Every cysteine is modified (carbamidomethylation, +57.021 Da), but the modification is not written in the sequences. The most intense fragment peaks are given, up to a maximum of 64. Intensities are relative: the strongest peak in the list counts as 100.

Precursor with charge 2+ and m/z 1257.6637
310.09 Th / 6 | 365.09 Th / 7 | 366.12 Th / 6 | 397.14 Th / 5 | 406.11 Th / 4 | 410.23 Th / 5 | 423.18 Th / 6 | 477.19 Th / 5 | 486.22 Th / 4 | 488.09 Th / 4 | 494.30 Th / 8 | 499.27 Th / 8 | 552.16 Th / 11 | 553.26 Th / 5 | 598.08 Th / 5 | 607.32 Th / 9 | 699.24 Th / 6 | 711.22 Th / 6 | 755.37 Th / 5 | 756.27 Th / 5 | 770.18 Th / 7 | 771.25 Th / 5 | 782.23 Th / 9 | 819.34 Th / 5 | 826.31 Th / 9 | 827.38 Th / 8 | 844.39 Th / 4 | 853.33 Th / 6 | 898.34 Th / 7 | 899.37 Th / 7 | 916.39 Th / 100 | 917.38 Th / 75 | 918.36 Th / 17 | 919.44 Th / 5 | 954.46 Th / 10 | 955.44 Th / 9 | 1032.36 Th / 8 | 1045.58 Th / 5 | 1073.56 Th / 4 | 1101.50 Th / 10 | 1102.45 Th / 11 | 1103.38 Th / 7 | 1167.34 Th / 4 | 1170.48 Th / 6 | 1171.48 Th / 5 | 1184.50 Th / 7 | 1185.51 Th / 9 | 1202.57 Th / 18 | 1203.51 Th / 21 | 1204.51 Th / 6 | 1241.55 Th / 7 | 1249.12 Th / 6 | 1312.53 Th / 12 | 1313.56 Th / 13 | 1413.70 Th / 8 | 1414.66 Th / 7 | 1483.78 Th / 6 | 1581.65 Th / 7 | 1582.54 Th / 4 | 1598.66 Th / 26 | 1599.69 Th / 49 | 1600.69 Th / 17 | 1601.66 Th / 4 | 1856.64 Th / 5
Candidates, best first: {"KGLAEQQAQFTPLADPPDIEFAK": "high, 90%"}
Mods: none
Elemental formula: C114H176N28O36
Theoretical neutral mass: 2513.2802 Da
Stretches of unproven order: K1-E5, P12-L13, P17-D18, F21-K23
Peaks accounted for:
| m/z | ion |
|---|---|
| 916.39 | y8 |
| 917.38 | y8 iso1 |
| 1598.66 | b15 |
| 1202.57 | b11 |
| 1312.53 | y12 |
| 1102.45 | y10 |
| 1101.50 | b10 |
| 954.46 | b9 |
| 607.32 | y5 |
| 826.31 | b8 |
| 1185.51 | b11-NH3 |
| 499.27 | b5 |
| 1413.70 | y13 |
| 494.30 | y4 |
| 1581.65 | b15-NH3 |
| 1103.38 | y10 iso1 |
| 899.37 | y8-NH3 |
| 1414.66 | y13 iso1 |
| 898.34 | y8-H2O |
| 365.09 | y3 |
| 1483.78 | b14 |
| 477.19 | y4-NH3 |
| 755.37 | b7 |
| 819.34 | y7 |
| 1073.56 | a10 |
| 1582.54 | b15-NH3 iso1 |

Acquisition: Taxon: Homo sapiens. The sample: material: skeletal muscle biopsy; clinical group: healthy (no neuromuscular disorder); extract: whole tissue protein lysate, tryptic digest. Peptides were produced with trypsin as the protease. The mass spectrometer used was Orbitrap Fusion Lumos, with HCD as the fragmentation method. Fragment tolerance: 0.5 m/z.